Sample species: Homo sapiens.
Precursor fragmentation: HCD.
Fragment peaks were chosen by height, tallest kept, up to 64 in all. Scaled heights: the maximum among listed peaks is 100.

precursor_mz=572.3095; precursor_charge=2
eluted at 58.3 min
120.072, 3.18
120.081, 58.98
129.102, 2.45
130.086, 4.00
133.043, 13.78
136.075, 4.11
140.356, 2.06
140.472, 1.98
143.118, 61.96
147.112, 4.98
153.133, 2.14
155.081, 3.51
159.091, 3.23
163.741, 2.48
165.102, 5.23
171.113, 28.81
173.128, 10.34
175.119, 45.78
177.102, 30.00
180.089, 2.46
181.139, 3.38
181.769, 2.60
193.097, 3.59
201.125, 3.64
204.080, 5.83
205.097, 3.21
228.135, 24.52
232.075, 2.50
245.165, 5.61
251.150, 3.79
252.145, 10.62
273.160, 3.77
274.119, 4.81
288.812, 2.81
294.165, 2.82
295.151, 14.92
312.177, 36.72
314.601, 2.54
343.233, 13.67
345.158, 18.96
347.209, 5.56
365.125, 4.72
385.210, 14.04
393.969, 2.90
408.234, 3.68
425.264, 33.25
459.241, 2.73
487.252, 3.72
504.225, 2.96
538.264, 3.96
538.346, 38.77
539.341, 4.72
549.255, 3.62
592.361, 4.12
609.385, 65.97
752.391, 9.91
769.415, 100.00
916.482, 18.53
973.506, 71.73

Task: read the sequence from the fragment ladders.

The precursor appears at m/z 572.3095 with charge 2+; its neutral mass is 1142.604 Da.

The y series is read from the C-terminus and starts from water plus a proton (19.018):
y1 175.119: +156.101 = R
y2 312.177: +137.058 = H
y3 425.264: +113.087 = L/I
y4 538.346: +113.082 = L/I
y5 609.385: +71.039 = A
y6 769.415: +160.030 = C(+57.02)
y7 916.482: +147.067 = F
y8 973.506: +57.024 = G
Subtracting the last y ion from MH+: 170.11 = a gap, perhaps A + V, or G + L/I

b ladder from the N-terminus, baseline proton = 1.007:
b2 171.113: +170.106 = a gap, perhaps A + V, or G + L/I
b3 228.135: +57.022 = G

What the steps support is <gap 170.106>GFC[Carbamidomethyl]ALLHR; they leave the rest open. Leu and Ile weigh the same, so both are written L.

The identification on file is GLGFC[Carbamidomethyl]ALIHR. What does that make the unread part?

170.106 Da is GL, whose residues add up to 170.106.
Total: 1142.602 Da calculated, 1142.604 Da from the precursor.

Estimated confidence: secure
Ion assignments: y1 at 175.119; y2 at 312.177; y3 at 425.264; y4 at 538.346; y5 at 609.385; y6 at 769.415; y6^2 at 385.210; y7 at 916.482; y8 at 973.506; y8^2 at 487.252; b2 at 171.113; b3 at 228.135; y2-18 at 294.165; y2-17 at 295.151; y3-17 at 408.234; y5-17 at 592.361; y6-17 at 752.391; a2 at 143.118; internal GF-28 at 177.102; internal C[Carbamidomethyl]A-28 at 204.080; internal GF at 205.097; internal C[Carbamidomethyl]A at 232.075; internal IH at 251.150; internal C[Carbamidomethyl]AL at 345.158; imm. F at 120.081; imm. C(cam) at 133.043